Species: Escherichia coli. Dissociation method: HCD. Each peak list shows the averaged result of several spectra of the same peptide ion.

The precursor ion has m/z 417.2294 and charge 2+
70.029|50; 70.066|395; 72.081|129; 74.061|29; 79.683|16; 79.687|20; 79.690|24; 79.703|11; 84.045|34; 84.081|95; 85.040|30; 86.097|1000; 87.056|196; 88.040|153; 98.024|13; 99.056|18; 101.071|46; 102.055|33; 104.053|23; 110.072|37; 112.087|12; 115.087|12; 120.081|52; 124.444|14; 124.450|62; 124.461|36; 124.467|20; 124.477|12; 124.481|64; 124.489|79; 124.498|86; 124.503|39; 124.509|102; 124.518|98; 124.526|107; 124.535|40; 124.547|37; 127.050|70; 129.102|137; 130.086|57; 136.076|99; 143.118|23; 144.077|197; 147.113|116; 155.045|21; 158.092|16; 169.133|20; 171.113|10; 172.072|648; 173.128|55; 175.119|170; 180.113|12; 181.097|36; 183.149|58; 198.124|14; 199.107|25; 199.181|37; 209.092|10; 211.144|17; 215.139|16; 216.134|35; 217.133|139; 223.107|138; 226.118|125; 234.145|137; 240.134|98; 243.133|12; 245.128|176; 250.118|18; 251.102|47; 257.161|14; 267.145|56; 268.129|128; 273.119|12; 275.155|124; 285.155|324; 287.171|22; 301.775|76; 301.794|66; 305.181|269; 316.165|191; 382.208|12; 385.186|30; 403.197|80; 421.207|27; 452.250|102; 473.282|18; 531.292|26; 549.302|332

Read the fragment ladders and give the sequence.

The 2+ precursor ion, m/z 417.2294, has neutral mass 832.444 Da.

Start at 19.018 (water plus a proton) and follow the y series from the C-terminus:
y1 147.113: +128.095 = K
y2 234.145: +87.032 = S
y3 305.181: +71.036 = A
y4 452.250: +147.069 = F
y5 549.302: +97.052 = P
What is left from the last y ion to MH+: 284.15 = a gap that may be Q + R (this step gives no order)

In the b series, reading runs from the N-terminus and begins at a proton (1.007):
b2 172.072: +171.065 = a gap that may be G + N (this step gives no order)
b3 285.155: +113.083 = L/I
b4 382.208: +97.053 = P

That gives <171.065>LPFASK; these steps do not settle the rest. L stands for leucine or isoleucine, which have the same mass.

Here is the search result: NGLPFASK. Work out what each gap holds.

171.065 = NG (calculated 171.064)
Peptide mass: 832.444 Da (calculated).

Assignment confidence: 99%
Ions assigned:
70.066	P immonium
84.081	K-NH3 immonium
86.097	L/I immonium
87.056	a1
120.081	F immonium
129.102	y1-H2O
130.086	y1-NH3
143.118	internal-GL-CO
144.077	a2
147.113	y1
155.045	b2-NH3
171.113	internal-GL
172.072	b2
183.149	internal-LP-CO
211.144	internal-LP
216.134	y2-H2O
217.133	internal-PF-CO
234.145	y2
245.128	internal-PF
257.161	a3
267.145	b3-H2O
268.129	b3-NH3
275.155	y5^2
285.155	b3
287.171	y3-H2O
305.181	y3
316.165	internal-PFA
382.208	b4
403.197	internal-PFAS
452.250	y4
531.292	y5-H2O
549.302	y5